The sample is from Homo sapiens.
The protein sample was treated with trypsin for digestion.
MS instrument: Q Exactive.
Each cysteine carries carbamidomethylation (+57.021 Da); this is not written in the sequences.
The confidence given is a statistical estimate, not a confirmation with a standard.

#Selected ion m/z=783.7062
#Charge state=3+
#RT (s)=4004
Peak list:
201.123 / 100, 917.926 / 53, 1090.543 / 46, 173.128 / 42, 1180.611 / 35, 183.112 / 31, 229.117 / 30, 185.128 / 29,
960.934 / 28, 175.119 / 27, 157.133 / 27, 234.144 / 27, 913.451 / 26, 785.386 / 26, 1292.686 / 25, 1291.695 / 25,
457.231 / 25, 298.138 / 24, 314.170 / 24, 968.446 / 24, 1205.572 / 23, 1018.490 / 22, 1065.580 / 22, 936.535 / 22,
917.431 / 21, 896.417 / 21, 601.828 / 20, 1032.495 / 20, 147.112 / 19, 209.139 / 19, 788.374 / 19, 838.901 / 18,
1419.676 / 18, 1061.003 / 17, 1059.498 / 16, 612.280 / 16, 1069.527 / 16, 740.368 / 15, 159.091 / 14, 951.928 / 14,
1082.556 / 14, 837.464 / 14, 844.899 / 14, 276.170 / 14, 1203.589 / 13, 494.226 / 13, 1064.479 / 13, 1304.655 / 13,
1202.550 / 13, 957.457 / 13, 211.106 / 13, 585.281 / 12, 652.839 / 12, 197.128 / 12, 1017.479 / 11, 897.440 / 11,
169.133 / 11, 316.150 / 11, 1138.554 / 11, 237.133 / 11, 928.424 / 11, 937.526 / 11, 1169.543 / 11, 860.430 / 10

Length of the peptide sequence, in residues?
21 residues in total.

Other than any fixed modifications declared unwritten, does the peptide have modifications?
None to report.

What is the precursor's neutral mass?
The calculation (m/z − 1.00728) × 3 returns 2348.097 Da.

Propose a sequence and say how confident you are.
* EVSIEDTGVDVDPEKLEMESK	0.99

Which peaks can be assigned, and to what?
201.123 a2
1090.543 y9
229.117 b2
960.934 y17^2
234.144 y2
298.138 b3-H2O
314.170 int VDV
1205.572 y10
896.417 y16^2
147.112 y1
788.374 y14^2
838.901 y15^2
1419.676 y12
1061.003 y19^2
951.928 y17-H2O^2
494.226 y4
1304.655 y11
211.106 b2-H2O
1017.479 y18^2
316.150 b3